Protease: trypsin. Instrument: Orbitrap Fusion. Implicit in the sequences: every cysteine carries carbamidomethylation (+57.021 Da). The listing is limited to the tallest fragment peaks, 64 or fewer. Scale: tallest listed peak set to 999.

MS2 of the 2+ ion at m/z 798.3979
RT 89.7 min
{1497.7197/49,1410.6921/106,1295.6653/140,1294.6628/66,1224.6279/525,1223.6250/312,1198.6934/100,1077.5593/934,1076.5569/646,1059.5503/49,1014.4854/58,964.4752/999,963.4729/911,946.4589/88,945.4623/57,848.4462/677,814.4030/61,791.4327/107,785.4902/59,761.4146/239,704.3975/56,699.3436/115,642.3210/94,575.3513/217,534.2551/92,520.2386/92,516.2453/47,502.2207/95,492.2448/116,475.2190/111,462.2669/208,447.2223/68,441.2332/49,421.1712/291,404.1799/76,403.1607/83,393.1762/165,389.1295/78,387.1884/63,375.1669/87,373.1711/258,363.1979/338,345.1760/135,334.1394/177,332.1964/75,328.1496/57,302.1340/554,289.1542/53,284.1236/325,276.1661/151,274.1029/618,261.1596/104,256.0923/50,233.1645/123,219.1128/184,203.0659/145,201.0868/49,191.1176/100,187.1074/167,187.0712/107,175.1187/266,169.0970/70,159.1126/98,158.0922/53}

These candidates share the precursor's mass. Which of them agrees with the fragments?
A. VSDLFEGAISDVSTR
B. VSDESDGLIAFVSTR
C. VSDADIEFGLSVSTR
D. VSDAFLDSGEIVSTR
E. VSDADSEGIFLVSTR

D; VSDAFLDSGEIVSTR. How many b and y ions does each candidate match? 8 for A, 7 for B, 9 for C, 16 for D and 10 for E.

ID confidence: confident
Explained peaks:
mz,ion
158.09,y1-NH3
159.11,a2
169.10,b2-H2O
175.12,y1
187.07,internal DA
187.11,b2
191.12,internal AF-CO
203.07,internal SD
219.11,internal AF
233.16,internal FL-CO
256.09,internal SDA-H2O
261.16,internal FL
274.10,internal SDA
276.17,y2
284.12,b3-H2O
302.13,b3
332.20,internal AFL
334.14,internal DAF
345.18,a4
363.20,y3
373.17,b4
387.19,internal SGEI
389.13,internal DSGE
421.17,internal SDAF
447.22,internal DAFL
462.27,y4
492.24,a5
520.24,b5
575.35,y5
704.40,y6
761.41,y7
848.45,y8
945.46,y9-H2O
963.47,y9
964.48,y9 iso1
1076.56,y10
1223.63,y11
1294.66,y12